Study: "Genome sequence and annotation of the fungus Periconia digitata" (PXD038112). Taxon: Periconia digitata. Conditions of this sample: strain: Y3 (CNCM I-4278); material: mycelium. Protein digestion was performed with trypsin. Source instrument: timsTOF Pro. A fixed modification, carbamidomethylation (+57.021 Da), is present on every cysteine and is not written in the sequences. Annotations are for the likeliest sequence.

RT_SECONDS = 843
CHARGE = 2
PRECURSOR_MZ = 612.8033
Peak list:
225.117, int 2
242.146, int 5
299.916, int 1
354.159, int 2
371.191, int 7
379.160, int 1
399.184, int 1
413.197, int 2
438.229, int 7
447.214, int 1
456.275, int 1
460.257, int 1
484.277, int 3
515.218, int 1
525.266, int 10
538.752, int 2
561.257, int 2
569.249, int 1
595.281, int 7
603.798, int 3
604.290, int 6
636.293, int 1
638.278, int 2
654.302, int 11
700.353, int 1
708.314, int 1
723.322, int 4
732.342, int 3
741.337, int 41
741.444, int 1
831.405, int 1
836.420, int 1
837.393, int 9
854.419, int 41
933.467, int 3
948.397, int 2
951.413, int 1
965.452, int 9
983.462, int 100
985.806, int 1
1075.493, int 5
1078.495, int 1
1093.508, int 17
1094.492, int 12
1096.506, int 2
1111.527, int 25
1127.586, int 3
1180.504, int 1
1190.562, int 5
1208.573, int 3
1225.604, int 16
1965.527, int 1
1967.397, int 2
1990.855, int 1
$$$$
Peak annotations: 438.23 -> y3 +YQK, 525.27 -> y4 +S, 654.30 -> y5 +E, 741.34 -> y6 +S, 854.42 -> y7 +L, 983.46 -> y8 +E, 1111.53 -> y9 +Q, 242.15 -> b2 +LQ, 371.19 -> b3 +E, 484.28 -> b4 +L, 700.35 -> b6 +SE, 1078.50 -> b9 +SYQ, 636.29 -> y5-H2O, 723.32 -> y6-H2O, 836.42 -> y7-H2O, 837.39 -> y7-NH3, 965.45 -> y8-H2O, 1093.51 -> y9-H2O, 1094.49 -> y9-NH3, 354.16 -> b3-NH3, 603.80 -> prec-H2O++, 604.29 -> prec-NH3++, 379.16 -> SYQ internal
Peptide call: LQELSESYQK, very strong
Mods: none
Molecular formula: C53H85N13O20
Error: -9.2 ppm
Bond coverage: 8 of 9
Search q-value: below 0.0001
Source protein: Prefoldin subunit 6 (PDIGIT_LOCUS11612, A0A9W4UMN3)
Position in protein: 8-17
Species: Periconia digitata
Neutral mass: 1223.592 Da